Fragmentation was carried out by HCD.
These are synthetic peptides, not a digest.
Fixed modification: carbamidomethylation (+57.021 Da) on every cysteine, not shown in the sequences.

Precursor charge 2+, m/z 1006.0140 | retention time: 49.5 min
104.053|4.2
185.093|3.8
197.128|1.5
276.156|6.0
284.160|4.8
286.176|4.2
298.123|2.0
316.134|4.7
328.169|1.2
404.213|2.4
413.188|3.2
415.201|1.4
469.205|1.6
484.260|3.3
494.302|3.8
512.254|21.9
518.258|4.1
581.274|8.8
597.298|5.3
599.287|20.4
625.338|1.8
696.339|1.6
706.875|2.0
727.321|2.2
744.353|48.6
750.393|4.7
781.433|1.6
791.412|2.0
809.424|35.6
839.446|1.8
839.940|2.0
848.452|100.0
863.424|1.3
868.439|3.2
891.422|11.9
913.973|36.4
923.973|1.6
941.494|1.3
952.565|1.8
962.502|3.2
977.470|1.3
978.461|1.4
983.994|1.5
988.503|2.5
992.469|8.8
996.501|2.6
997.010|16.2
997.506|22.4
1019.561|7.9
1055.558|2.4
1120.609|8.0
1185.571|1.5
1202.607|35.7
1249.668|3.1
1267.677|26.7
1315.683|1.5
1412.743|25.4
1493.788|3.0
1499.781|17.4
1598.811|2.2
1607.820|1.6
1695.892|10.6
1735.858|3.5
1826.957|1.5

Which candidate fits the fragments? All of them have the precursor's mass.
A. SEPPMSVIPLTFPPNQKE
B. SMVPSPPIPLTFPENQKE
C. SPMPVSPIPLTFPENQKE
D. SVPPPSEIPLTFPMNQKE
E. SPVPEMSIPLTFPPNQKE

Pick C, SPMPVSPIPLTFPENQKE.

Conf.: 99%
Peak labels: 848.452 = y15 2+, 744.353 = y6, 913.973 = y16 2+, 1202.607 = y10, 809.424 = b8, 1267.677 = b12, 1412.743 = y12, 997.506 = precursor-NH3 2+, 512.254 = b5, 599.287 = b6, 1499.781 = y13, 997.010 = precursor-H2O 2+, 891.422 = y7, 1695.892 = y15, 992.469 = y8, 581.274 = b6-H2O, 1120.609 = b11, 1019.561 = b10, 276.156 = y2, 597.298 = PENQK internal, 284.160 = PVS internal, 750.393 = y13 2+, 316.134 = b3, 104.053 = imm. M, 518.258 = y4, 185.093 = b2, 484.260 = a5, 413.188 = b4, 962.502 = y17 2+, 1249.668 = b12-H2O, 404.213 = y3, 727.321 = y6-NH3, 706.875 = y12 2+, 839.940 = y15-NH3 2+, 791.412 = b8-H2O, 298.123 = b3-H2O, 839.446 = y15-H2O 2+, 696.339 = b7, 781.433 = a8, 1607.820 = b15, 923.973 = b17-NH3 2+, 469.205 = PENQ internal, 197.128 = PV internal, 1185.571 = y10-NH3, 1315.683 = y11, 415.201 = MPVS internal, 328.169 = MPV internal